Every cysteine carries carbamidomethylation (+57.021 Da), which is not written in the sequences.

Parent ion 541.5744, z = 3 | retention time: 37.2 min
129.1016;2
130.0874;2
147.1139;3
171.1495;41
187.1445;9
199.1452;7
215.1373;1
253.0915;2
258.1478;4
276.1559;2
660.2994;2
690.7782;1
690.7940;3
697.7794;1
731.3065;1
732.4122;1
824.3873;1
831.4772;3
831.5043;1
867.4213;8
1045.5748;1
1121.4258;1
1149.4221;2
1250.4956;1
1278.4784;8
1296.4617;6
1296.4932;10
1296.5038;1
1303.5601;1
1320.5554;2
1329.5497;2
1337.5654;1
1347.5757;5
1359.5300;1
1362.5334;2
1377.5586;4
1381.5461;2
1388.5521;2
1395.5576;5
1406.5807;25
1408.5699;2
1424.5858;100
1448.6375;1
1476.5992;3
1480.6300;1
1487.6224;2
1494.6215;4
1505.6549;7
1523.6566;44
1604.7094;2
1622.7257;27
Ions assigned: none made
First choice: none found

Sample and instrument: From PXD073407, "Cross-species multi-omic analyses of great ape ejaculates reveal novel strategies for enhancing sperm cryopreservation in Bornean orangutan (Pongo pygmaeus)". Organisms in this study: Pan troglodytes and Pongo pygmaeus. Sample conditions: material: sperm cells. Digestion enzyme: trypsin. Instrument for these spectra: Orbitrap Fusion.